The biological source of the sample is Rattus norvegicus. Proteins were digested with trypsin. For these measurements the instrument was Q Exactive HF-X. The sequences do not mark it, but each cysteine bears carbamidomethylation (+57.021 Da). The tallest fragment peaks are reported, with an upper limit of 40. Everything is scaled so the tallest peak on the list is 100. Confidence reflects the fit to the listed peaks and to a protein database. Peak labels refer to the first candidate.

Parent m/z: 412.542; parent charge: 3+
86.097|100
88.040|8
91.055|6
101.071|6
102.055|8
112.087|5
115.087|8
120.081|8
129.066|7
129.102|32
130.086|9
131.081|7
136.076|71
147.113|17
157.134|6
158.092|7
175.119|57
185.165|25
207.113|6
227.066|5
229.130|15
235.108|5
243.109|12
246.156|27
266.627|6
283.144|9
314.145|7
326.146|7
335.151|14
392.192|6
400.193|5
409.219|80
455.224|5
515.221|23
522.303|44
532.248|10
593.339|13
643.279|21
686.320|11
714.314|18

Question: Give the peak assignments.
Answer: [(175.12, "y1 +R"), (246.16, "y2 +A"), (409.22, "y3 +Y"), (522.30, "y4 +L"), (593.34, "y5 +A"), (400.19, "b4"), (515.22, "b5 +D"), (643.28, "b6 +Q"), (714.31, "b7 +A"), (158.09, "y1-NH3"), (229.13, "y2-NH3"), (392.19, "y3-NH3"), (686.32, "a7"), (207.11, "int YA-CO"), (235.11, "int YA"), (86.10, "immonium L/I"), (88.04, "immonium D"), (101.07, "immonium Q"), (102.06, "immonium E"), (112.09, "immonium R-NH3"), (136.08, "immonium Y")]

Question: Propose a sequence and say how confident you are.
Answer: GGREDQALYAR [0.99]

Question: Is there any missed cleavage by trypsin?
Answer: It contains 1, located after R3.

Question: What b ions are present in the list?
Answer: b4, b5, b6 and b7.

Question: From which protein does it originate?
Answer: 5-hydroxymethyl-dUMP N-hydrolase (Dnph1, O35820), residues 20 to 30.

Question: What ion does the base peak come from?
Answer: At m/z 86.097: immonium L/I, corresponding to the immonium ion of leucine or isoleucine.